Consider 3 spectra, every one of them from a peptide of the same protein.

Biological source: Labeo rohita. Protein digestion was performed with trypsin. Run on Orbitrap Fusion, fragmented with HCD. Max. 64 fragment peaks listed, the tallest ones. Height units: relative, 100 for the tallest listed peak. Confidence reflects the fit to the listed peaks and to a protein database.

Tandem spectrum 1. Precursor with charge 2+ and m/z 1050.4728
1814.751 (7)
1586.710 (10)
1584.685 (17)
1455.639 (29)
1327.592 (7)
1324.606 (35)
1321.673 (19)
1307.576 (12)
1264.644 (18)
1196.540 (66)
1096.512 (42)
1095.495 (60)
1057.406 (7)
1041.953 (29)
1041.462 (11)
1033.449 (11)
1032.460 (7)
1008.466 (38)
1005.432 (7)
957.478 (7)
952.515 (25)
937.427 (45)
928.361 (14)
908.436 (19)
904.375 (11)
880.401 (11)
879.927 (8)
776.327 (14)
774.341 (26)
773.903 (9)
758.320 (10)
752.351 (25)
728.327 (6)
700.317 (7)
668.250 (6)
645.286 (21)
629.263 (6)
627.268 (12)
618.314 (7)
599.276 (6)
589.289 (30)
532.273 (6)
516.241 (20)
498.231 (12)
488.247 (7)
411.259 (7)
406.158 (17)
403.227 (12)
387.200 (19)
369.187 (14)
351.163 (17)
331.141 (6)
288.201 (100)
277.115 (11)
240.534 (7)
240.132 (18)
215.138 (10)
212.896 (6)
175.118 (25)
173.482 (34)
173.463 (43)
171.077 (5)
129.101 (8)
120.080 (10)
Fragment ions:
- 175.118: y1 +R
- 288.201: y2 +L
- 403.227: y3 +D
- 532.273: y4 +E
- 589.289: y5 +G
- 752.351: y6 +Y
- 880.401: y7 +Q
- 937.427: y8 +G
- 1008.466: y9 +A
- 1095.495: y10 +S
- 1196.540: y11 +T
- 1324.606: y12 +Q
- 1455.639: y13 +M
- 728.327: y13(2+)
- 1584.685: y14 +E
- 240.132: b2 +(pyro)-QK
- 387.200: b3 +F
- 516.241: b4 +E
- 645.286: b5 +E
- 776.327: b6 +M
- 904.375: b7 +Q
- 1005.432: b8 +T
- 1307.576: y12-17
- 369.187: b3-18
- 498.231: b4-18
- 627.268: b5-18
- 758.320: b6-18
- 488.247: a4
- 1041.462: prec-18(2+)
- 1041.953: prec-17(2+)
- 277.115: int(FE)
- 406.158: int(FEE)
- 120.080: Imm-F
Best hit: (pyro)-QKFEEMQTSAGQYGEDLR
Confidence: confident, 99%

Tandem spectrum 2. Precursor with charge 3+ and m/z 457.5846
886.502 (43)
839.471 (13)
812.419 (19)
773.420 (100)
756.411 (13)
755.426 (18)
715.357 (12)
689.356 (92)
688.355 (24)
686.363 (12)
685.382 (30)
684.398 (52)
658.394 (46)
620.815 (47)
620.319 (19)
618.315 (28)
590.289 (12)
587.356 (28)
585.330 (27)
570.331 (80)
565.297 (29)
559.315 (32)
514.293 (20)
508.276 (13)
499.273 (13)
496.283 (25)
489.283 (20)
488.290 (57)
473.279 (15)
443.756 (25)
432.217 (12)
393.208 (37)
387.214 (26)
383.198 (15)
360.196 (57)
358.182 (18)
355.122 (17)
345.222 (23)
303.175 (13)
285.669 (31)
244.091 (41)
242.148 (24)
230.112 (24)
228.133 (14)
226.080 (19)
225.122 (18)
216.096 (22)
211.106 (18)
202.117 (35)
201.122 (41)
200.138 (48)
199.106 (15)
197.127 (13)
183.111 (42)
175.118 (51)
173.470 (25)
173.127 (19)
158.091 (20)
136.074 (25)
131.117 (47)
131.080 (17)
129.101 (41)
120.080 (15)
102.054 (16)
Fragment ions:
- 175.118: y1 +R
- 303.175: y2 +Q
- 360.196: y3 +G
- 488.290: y4 +K
- 587.356: y5 +V
- 658.394: y6 +A
- 773.420: y7 +D
- 387.214: y7(2+)
- 886.502: y8 +I
- 443.756: y8(2+)
- 508.276: y9(2+) +E
- 565.297: y10(2+) +N
- 242.148: b2 +LQ
- 158.091: y1-17
- 570.331: y5-17
- 285.669: y5-17(2+)
- 499.273: y9-18(2+)
- 620.319: y11-18(2+)
- 620.815: y11-17(2+)
- 225.122: b2-17
- 216.096: int(NE-28)
- 226.080: int(NE-18)
- 244.091: int(NE)
- 102.054: Imm-E
Best hit: LQNEIDAVKGQR
Confidence: confident, 99%

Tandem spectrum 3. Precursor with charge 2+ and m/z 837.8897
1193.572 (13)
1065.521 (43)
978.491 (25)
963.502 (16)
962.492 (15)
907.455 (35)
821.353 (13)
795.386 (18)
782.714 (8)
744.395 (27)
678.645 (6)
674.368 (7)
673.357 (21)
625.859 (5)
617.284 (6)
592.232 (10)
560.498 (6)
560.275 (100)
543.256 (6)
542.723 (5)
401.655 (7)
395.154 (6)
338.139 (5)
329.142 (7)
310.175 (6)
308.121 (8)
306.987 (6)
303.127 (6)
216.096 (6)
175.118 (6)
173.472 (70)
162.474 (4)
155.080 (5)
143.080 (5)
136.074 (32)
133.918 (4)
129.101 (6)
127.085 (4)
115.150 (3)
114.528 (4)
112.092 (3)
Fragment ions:
- 175.118: y1 +R
- 560.275: y6
- 673.357: y7 +L
- 744.395: y8 +A
- 907.455: y9 +Y
- 978.491: y10 +A
- 1065.521: y11 +S
- 1193.572: y12 +Q
- 308.121: b3 +SGY
- 395.154: b4 +S
- 592.232: b6-18
- 127.085: int(PG-28)
- 155.080: int(PG)
- 216.096: int(SQ)
- 303.127: int(SSQ)
- 136.074: Imm-Y
Best hit: SGYSSQSAYALPGGSSR
Confidence: confident, 99%

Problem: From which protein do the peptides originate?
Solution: Keratin, type II cytoskeletal 8 (H4Q32_012268, A0ABQ8MPB2).

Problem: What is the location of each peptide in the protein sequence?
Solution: SGYSSQSAYALPGGSSR (17-33), QKFEEMQTSAGQYGEDLR (319-336), LQNEIDAVKGQR (352-363).

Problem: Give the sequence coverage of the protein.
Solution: 9% of the protein: 47 of 508 residues.